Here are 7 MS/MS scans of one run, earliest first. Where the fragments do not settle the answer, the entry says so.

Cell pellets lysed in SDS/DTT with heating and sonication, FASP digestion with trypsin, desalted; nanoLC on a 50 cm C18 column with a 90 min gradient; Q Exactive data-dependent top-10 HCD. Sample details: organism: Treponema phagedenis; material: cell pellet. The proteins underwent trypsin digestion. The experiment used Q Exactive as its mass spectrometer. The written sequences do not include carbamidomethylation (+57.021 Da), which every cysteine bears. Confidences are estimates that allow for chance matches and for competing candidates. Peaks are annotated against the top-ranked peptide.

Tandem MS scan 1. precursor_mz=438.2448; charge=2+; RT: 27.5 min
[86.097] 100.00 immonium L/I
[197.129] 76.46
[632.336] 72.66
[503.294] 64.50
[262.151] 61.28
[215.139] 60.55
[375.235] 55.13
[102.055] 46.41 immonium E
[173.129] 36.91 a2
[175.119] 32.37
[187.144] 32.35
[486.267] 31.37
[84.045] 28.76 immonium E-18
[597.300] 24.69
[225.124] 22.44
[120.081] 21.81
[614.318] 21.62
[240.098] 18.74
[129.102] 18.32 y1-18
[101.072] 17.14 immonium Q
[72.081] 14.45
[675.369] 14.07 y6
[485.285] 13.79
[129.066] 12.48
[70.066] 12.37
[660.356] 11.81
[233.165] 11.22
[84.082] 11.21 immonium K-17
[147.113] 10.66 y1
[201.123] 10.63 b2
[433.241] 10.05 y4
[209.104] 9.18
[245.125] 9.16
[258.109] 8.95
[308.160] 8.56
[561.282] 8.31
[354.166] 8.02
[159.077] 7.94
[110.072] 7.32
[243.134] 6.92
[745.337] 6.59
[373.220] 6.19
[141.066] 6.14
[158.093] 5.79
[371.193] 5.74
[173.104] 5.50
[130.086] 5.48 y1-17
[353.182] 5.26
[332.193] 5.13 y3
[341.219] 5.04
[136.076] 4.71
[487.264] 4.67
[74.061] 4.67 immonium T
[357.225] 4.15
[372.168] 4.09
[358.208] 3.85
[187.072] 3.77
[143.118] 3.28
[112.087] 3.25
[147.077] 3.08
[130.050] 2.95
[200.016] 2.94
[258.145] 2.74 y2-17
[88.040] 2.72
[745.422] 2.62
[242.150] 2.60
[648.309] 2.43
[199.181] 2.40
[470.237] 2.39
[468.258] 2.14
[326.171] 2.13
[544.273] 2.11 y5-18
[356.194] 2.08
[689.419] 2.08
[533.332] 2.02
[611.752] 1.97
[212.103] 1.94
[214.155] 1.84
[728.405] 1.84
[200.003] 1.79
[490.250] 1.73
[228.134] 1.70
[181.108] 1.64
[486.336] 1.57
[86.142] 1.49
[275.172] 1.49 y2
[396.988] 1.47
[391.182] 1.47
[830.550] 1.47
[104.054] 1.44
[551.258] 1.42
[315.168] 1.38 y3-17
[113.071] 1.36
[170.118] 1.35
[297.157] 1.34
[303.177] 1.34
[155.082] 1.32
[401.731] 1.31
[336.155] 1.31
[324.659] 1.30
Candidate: SLLETGQK
Estimated confidence: 0.80
Other possibilities: none in contention

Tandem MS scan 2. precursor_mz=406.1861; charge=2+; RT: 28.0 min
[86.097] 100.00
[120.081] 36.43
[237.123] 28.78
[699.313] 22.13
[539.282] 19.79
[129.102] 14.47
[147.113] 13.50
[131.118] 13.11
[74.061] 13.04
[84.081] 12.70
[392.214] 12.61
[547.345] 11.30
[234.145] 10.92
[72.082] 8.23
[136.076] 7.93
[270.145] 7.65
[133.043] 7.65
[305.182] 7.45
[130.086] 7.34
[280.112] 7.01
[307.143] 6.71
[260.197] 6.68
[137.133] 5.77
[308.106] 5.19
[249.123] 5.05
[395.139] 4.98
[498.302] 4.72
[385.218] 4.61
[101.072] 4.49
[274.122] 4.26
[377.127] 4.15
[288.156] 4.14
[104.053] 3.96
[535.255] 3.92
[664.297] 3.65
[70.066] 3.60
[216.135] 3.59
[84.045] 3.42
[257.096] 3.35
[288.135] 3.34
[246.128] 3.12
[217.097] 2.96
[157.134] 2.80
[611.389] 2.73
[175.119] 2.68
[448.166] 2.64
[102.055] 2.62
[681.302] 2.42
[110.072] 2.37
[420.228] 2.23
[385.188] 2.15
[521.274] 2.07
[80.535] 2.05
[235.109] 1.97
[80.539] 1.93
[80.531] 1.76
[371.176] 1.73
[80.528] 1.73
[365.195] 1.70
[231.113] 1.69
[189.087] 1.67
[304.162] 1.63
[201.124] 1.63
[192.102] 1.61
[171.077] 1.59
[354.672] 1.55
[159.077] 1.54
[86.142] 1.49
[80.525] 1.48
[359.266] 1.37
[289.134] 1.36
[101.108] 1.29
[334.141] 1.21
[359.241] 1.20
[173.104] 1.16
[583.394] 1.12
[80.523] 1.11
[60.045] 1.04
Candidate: unidentified

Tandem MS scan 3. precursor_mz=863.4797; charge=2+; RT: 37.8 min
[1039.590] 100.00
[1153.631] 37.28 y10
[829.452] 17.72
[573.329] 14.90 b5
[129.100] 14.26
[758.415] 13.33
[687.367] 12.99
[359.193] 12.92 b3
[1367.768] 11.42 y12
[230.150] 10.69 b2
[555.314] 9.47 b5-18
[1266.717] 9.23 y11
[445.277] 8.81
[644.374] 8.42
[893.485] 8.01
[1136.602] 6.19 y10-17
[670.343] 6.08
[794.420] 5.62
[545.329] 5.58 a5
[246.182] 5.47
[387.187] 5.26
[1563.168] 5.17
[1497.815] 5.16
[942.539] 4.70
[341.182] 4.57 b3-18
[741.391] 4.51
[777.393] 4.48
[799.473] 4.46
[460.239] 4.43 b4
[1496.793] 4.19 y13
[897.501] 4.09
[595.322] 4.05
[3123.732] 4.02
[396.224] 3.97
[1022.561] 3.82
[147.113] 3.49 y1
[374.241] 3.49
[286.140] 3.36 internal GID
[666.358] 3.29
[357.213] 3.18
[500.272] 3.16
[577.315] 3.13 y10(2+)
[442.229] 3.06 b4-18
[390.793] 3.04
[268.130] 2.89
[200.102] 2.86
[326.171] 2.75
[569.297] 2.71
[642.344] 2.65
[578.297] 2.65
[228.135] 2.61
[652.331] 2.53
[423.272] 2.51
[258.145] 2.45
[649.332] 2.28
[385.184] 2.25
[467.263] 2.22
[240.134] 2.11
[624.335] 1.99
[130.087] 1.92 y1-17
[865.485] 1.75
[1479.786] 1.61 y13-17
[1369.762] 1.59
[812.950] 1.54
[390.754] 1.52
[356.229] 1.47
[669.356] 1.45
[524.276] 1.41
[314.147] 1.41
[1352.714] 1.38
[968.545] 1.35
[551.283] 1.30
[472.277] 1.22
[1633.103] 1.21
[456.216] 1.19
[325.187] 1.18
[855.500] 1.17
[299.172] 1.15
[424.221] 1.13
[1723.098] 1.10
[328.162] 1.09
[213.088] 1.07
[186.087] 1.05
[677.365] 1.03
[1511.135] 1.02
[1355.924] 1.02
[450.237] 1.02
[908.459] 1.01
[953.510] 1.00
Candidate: KTETLLIGIDNFAYK
Estimated confidence: 0.20
Other possibilities: KTTELLIGIDNFAYK (prob. 0.10)

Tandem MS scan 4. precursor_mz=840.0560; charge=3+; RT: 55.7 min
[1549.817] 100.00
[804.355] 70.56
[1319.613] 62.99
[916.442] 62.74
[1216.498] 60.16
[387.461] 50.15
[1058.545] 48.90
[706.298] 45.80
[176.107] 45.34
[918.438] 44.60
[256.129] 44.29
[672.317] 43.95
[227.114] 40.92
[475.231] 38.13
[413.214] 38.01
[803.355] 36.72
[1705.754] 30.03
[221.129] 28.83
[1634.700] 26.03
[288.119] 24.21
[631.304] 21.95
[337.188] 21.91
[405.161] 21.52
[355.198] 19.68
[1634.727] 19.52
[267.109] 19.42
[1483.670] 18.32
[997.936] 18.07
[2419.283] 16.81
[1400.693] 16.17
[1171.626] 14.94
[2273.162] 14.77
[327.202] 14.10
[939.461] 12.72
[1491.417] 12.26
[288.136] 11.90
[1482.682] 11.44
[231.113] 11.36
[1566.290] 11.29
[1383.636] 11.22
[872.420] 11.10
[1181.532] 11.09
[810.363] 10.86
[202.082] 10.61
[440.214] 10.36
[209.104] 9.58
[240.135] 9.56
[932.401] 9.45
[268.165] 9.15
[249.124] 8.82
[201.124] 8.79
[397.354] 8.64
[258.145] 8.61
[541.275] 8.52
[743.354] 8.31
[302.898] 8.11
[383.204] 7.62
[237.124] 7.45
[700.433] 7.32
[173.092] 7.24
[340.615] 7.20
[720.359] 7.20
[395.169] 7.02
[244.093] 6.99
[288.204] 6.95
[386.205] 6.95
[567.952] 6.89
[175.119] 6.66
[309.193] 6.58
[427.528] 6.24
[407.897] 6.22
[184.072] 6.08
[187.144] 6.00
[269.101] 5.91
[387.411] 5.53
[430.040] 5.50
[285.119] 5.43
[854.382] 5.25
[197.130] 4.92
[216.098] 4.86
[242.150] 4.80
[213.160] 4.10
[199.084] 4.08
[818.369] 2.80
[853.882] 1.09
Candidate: no reliable match

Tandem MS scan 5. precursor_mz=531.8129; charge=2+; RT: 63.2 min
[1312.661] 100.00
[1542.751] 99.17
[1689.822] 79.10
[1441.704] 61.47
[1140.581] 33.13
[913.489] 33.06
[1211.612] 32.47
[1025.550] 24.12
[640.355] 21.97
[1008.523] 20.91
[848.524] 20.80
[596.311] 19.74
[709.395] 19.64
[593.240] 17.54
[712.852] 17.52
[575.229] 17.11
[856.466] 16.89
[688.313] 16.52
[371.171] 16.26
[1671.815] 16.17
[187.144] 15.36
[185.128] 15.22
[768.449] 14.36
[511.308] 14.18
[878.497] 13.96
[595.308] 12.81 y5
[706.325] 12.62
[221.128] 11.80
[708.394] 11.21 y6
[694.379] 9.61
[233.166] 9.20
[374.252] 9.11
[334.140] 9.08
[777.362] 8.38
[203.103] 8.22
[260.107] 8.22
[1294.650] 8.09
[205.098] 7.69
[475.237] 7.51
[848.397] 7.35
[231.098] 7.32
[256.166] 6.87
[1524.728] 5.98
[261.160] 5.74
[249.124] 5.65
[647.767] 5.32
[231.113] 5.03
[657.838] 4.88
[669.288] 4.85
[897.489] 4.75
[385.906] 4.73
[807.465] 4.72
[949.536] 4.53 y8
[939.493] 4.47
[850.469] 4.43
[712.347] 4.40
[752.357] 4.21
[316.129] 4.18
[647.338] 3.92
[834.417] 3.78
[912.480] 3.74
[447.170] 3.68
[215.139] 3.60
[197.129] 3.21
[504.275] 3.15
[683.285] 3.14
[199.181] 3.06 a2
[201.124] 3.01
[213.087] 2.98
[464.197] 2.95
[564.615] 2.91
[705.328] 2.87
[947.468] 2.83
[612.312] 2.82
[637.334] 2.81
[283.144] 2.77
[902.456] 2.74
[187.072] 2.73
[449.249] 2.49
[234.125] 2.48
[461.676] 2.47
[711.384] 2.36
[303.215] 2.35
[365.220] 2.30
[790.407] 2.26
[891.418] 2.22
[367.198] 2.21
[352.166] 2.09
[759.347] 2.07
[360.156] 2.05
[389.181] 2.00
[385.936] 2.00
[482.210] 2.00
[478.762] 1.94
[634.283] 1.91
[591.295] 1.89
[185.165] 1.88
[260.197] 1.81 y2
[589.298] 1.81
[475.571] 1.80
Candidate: LLQIGDYLK
Estimated confidence: 0.65
Other possibilities: none in contention

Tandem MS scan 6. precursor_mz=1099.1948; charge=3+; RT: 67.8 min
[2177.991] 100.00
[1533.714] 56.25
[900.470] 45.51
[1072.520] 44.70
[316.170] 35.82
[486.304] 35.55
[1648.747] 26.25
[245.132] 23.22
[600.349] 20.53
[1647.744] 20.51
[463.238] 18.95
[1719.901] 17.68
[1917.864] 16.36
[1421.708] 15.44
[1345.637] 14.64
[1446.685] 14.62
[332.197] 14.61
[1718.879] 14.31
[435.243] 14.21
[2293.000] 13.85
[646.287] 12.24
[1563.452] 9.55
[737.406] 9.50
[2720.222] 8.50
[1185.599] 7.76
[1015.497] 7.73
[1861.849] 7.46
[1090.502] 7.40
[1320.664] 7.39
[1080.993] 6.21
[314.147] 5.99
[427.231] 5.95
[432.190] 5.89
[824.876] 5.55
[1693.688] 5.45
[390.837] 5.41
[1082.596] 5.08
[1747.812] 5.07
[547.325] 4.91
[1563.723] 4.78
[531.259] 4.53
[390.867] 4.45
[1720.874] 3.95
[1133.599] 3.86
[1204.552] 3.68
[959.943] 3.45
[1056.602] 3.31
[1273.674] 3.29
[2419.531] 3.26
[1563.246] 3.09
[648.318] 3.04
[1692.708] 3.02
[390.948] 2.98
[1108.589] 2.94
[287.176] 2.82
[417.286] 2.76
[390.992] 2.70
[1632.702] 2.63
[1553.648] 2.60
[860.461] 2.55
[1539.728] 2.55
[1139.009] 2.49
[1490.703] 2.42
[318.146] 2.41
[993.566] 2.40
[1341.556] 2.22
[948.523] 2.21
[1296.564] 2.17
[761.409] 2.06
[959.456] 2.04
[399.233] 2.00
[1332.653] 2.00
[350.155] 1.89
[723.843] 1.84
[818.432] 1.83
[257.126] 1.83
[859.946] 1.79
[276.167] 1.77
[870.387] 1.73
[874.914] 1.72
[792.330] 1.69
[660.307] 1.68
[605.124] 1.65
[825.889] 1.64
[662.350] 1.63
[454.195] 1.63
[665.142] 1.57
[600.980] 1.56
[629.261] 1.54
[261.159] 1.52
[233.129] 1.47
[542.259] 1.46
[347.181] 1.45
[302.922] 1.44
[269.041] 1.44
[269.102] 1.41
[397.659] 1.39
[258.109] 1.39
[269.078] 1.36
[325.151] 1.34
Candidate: none found

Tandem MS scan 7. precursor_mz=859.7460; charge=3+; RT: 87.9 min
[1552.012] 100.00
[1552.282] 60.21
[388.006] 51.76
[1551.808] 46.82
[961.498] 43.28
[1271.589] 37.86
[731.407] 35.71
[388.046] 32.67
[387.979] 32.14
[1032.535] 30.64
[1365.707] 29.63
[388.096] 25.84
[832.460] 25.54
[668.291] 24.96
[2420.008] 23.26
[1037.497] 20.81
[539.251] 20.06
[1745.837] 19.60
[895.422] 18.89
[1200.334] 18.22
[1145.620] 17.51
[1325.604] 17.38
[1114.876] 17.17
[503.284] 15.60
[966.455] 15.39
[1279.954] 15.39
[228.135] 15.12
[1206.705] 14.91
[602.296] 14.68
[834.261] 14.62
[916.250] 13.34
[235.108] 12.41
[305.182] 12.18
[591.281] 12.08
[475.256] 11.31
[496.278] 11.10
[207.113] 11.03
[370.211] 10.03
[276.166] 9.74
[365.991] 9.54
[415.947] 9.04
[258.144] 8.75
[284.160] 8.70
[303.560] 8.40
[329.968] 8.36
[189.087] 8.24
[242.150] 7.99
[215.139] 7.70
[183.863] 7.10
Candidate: no reliable match